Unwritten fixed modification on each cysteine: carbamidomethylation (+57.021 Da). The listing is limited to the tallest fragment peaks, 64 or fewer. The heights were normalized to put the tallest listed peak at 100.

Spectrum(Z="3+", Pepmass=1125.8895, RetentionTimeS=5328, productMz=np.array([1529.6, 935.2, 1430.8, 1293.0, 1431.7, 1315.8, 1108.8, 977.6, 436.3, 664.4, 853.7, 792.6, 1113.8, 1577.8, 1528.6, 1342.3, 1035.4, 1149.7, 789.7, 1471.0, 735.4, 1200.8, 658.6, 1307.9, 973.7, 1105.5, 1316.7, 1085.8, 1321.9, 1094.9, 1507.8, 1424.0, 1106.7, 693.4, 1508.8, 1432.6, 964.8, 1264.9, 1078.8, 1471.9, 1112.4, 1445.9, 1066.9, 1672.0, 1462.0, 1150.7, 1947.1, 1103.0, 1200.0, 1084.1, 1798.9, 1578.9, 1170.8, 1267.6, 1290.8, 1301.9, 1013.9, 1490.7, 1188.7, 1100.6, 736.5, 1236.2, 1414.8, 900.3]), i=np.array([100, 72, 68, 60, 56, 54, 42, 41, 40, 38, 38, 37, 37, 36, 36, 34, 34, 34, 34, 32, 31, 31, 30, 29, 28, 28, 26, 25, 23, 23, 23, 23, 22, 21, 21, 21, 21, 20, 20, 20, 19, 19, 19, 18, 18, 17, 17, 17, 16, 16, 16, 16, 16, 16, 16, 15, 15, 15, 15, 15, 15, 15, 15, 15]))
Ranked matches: {"GYVPLYVNATAGTTVYGAFDPIQEIADICEK": "very strong"}
Mods: only the fixed ones
Chemical formula: C153H231N35O49S
Precursor mass error: +2.5 ppm
Organism: Mus musculus
Fragment ions:
| m/z | ion |
|---|---|
| 436.3 | y3 |
| 658.6 | y11^2+ |
| 664.4 | y5 |
| 693.4 | b6 |
| 735.4 | y6 |
| 736.5 | y6 isotope |
| 789.7 | y13^2+ |
| 792.6 | b7 |
| 853.7 | y15^2+ |
| 900.3 | b18^2+ |
| 935.2 | y16^2+ |
| 964.8 | b19-H2O^2+ |
| 973.7 | b19^2+ |
| 977.6 | b9 or y8 |
| 1035.4 | y18^2+ |
| 1085.8 | y19^2+ |
| 1149.7 | b11 or y21^2+ |
| 1188.7 | b12-H2O |
| 1200.0 | y22^2+ or b23^2+ |
| 1264.9 | b24^2+ |
| 1290.8 | b13-NH3 |
| 1293.0 | y24^2+ |
| 1307.9 | b13 |
| 1315.8 | y11 |
| 1316.7 | y11 isotope |
| 1342.3 | y25^2+ |
| 1424.0 | y26^2+ |
| 1430.8 | y12 |
| 1431.7 | y12 isotope |
| 1462.0 | b28-H2O^2+ |
| 1471.0 | b28^2+ |
| 1507.8 | b15 |
| 1508.8 | b15 isotope |
| 1528.6 | y28^2+ |
| 1577.8 | y13 |
| 1578.9 | y13 isotope |
| 1798.9 | b18 |

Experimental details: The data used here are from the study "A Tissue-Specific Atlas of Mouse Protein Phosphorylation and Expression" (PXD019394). Sample origin: Mus musculus. Conditions of this sample: run type: fraction series; material: brain; extract: whole proteome, in-gel tryptic digest; fraction: 7. Digested with trypsin. Measured on LTQ Orbitrap (CID). MS2 resolution: low (0.5 m/z tolerance).